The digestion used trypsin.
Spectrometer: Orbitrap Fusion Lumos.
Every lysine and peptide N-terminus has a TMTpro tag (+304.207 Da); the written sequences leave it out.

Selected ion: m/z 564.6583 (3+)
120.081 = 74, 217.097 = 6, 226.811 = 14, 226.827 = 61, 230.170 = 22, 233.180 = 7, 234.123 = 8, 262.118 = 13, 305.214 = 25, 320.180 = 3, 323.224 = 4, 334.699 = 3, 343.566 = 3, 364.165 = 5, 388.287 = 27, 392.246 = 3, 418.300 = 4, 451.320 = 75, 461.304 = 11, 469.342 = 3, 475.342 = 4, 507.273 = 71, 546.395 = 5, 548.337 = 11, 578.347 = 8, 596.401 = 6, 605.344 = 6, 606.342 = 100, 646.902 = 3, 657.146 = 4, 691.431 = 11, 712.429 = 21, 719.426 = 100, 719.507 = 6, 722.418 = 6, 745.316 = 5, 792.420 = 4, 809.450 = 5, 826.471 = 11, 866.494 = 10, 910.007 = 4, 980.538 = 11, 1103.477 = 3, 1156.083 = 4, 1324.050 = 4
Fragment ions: y1 451.320, y3 712.429, y4 826.471, b1 392.246, b2 507.273, b3 606.342, b4 719.426, b5 866.494, b6 980.538, y2-NH3 548.337, y4-NH3 809.450, a3 578.347, a4 691.431, internal FN-CO 234.123, internal FN 262.118, Imm-F 120.081, whole tag 305.214
Top candidate: SDVLFNFNK (confidence 0.99)
Calculated monoisotopic mass: 1690.9540 Da | Bond coverage: 7 of 8 | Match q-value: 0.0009 | Neutral mass: 1690.953 Da | Residues the ladder does not order: F7-N8